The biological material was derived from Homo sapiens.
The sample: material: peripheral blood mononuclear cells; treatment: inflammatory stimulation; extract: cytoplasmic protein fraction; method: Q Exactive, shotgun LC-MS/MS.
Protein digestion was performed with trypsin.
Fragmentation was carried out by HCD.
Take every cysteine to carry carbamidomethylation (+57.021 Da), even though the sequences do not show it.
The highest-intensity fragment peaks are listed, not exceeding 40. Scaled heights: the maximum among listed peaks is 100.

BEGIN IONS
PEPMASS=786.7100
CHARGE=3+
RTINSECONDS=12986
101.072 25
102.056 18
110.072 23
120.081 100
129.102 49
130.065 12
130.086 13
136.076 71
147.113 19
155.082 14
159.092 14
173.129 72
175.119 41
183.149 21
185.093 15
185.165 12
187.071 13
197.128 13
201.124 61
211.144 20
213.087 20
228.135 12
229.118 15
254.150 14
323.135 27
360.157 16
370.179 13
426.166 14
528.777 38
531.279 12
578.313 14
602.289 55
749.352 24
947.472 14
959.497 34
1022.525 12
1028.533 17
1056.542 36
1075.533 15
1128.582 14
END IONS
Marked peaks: 175.119 -> y1, 602.289 -> y5, 749.352 -> y6, 959.497 -> y8, 1056.542 -> y9, 528.777 -> y9(2+), 201.124 -> b2, 173.129 -> a2, 183.149 -> internal PL-28, 185.093 -> internal PS, 187.071 -> internal GE, 211.144 -> internal PL, 213.087 -> internal DP, 228.135 -> internal QV, 426.166 -> internal YFD, 101.072 -> Imm-Q, 102.056 -> Imm-E, 120.081 -> Imm-F, 136.076 -> Imm-Y
Call: TVYFDFQVGEDPPLFPSENR with an M+1 precursor
Confidence in the match: 0.90
Calculated monoisotopic mass: 2356.1012 Da
Backbone bonds with an ion: 6 of 19
Observed mass: 2357.108 Da (M+1 peak)
Residues the ladder does not order: T1-V2, Y3-D11, P13-L14, P16-N19